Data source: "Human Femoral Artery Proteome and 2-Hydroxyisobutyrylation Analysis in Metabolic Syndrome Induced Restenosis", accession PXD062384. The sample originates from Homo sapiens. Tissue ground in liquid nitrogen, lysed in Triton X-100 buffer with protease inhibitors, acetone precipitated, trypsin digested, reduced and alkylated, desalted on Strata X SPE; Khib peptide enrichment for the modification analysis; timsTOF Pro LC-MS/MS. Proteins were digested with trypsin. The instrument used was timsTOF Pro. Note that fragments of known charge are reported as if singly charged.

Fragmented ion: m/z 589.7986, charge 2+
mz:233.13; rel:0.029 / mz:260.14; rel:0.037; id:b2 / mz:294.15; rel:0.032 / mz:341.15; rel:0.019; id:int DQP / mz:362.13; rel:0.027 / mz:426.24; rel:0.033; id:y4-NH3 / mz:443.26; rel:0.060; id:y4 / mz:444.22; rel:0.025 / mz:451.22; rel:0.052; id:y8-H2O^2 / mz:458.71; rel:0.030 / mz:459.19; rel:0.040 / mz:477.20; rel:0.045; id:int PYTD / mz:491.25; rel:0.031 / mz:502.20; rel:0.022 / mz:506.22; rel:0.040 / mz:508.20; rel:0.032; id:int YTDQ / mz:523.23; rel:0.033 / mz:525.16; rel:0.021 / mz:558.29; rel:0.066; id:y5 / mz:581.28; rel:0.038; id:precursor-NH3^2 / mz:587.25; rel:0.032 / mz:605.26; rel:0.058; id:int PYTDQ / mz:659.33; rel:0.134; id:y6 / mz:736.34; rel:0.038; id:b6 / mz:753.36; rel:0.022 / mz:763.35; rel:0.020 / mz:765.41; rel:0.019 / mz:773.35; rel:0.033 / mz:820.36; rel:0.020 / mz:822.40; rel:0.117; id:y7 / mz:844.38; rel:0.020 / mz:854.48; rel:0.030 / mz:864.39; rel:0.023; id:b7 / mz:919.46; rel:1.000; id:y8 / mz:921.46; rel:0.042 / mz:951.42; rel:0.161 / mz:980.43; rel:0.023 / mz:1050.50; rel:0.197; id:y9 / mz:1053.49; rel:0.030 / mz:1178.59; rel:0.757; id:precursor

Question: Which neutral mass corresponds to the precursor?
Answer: It comes to 1177.583 Da, via (m/z − 1.00728) × 2.

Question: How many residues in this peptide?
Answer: It contains 10 residues.

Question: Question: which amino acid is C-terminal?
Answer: The residue is lysine (K).

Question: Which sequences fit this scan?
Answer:
- KMPYTDQPAK: 0.99

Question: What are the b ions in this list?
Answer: b2, b6 and b7.

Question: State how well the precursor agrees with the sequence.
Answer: Compared with the calculated m/z (589.7973), the error amounts to +2.1 ppm.

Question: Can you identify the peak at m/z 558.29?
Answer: m/z 558.29 is identified as y5, representing the last 5 residues (DQPAK), charge 1+.

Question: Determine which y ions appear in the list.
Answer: y4, y5, y6, y7, y8 and y9.